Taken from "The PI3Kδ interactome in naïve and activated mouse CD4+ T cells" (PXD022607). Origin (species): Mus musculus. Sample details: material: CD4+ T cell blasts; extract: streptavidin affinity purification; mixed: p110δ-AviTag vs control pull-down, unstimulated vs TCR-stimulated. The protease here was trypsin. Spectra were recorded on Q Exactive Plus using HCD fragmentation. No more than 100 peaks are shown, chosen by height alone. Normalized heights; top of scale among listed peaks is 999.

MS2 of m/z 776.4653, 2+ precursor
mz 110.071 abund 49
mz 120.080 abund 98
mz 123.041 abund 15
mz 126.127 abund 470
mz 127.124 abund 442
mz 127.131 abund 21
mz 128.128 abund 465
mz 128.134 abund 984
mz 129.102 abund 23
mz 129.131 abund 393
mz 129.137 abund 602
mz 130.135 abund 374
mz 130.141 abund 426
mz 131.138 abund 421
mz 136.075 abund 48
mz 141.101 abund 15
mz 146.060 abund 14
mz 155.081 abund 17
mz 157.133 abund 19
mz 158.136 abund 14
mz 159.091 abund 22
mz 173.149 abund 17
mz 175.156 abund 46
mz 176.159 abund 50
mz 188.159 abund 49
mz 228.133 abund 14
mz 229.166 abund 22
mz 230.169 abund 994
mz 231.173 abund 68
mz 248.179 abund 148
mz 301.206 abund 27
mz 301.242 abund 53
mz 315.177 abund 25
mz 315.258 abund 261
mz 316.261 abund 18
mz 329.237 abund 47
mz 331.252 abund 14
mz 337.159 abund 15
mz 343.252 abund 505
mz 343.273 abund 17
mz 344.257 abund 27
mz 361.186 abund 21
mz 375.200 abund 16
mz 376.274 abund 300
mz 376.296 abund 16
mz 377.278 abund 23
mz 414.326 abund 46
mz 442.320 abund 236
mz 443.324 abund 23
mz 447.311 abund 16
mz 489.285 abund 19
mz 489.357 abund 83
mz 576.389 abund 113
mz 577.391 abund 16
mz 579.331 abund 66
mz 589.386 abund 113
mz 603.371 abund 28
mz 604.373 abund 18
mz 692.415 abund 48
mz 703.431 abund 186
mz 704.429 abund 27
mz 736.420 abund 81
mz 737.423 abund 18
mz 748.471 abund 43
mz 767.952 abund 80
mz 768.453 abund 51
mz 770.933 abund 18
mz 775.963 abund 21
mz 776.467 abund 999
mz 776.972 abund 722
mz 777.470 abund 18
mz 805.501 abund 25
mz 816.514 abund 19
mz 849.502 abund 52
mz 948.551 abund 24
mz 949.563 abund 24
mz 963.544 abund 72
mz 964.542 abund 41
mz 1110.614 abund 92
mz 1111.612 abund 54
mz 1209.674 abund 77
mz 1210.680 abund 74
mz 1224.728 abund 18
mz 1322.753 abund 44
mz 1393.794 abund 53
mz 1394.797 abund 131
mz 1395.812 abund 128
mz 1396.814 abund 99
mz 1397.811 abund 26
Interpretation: [+229.1629]-IVFNLC[+57.0215]SLK[+229.1629] (very high)
Modifications: a TMT 6/10/11-plex tag on the N-terminus, carbamidomethylation on C6 and a TMT 6/10/11-plex tag on K9
Theoretical neutral mass: 1550.9260 Da
Precursor mass error: -6.4 ppm
Share of listed intensity explained: 86%
Backbone bonds with an ion: 8 of 8
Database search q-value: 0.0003
Source protein: Gem-associated protein 5 (Gemin5, Q8BX17)
Position in protein: 336-344
Taxon: Mus musculus
Stretches of unproven order: none
Fragment matches: {"120.080": "imm(F)", "126.127": "reporter", "127.124": "reporter", "127.131": "reporter", "128.128": "reporter", "128.134": "reporter", "129.131": "reporter", "129.137": "reporter", "130.135": "reporter", "130.141": "reporter", "131.138": "reporter", "228.133": "internal-NL", "230.169": "cleaved tag", "231.173": "cleaved tag 13C", "315.258": "a1", "316.261": "a1 13C", "343.252": "b1", "344.257": "b1 13C", "361.186": "internal-VFN", "375.200": "internal-FNL", "376.274": "y1", "377.278": "y1 13C", "414.326": "a2", "442.320": "b2", "443.324": "b2 13C", "489.357": "y2", "576.389": "y3", "577.391": "y3 13C", "589.386": "b3", "703.431": "b4", "704.429": "b4 13C", "736.420": "y4", "737.423": "y4 13C", "767.952": "precursor-NH3^2+", "768.453": "precursor-NH3^2+ 13C", "776.467": "precursor^2+", "776.972": "precursor^2+ 13C", "777.470": "precursor^2+ 13C2", "816.514": "b5", "849.502": "y5", "963.544": "y6", "964.542": "y6 13C", "1110.614": "y7", "1111.612": "y7 13C", "1209.674": "y8", "1210.680": "y8 13C"}